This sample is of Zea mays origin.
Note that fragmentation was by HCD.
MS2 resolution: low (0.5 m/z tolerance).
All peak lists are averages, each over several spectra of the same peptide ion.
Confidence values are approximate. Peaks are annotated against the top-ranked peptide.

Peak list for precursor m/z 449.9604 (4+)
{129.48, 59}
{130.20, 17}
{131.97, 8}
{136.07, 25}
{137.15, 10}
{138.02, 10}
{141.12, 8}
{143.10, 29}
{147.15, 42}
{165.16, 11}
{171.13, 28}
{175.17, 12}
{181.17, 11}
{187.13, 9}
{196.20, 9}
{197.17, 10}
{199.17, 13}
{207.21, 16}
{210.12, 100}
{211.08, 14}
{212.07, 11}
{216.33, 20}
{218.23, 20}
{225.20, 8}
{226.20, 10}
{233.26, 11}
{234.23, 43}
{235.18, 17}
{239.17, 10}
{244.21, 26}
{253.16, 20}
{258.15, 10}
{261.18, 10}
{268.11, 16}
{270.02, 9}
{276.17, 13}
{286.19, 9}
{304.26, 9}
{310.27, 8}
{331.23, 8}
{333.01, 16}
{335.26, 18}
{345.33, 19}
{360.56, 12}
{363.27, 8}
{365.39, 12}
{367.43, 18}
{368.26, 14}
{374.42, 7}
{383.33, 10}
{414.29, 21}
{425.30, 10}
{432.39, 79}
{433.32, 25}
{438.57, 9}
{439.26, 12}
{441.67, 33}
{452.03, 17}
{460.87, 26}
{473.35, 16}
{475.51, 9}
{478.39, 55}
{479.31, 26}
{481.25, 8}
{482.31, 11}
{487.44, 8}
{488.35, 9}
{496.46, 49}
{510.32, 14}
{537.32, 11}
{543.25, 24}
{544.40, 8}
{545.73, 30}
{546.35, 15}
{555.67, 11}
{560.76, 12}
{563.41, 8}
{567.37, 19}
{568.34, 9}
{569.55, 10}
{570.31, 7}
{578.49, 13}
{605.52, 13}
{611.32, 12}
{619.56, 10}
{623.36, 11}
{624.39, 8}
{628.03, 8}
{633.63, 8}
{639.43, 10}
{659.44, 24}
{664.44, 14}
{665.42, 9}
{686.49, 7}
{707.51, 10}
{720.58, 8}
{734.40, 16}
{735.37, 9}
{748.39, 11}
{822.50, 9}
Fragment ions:
ion	m/z
y1	147.15
b2	171.13
b3-17	225.20
y2	234.23
y3	335.26
y9^3+	363.27
y4-18	414.29
y4	432.39
y4 13C	433.32
b9^2+ or b13^3+	488.35
b11^2+	619.56
y6	707.51
y7	822.50
Match: VAADHDTHQDFQPTSK
Certainty: 99%
Calculated mass: 1795.8125 Da
Share of listed intensity explained: 18%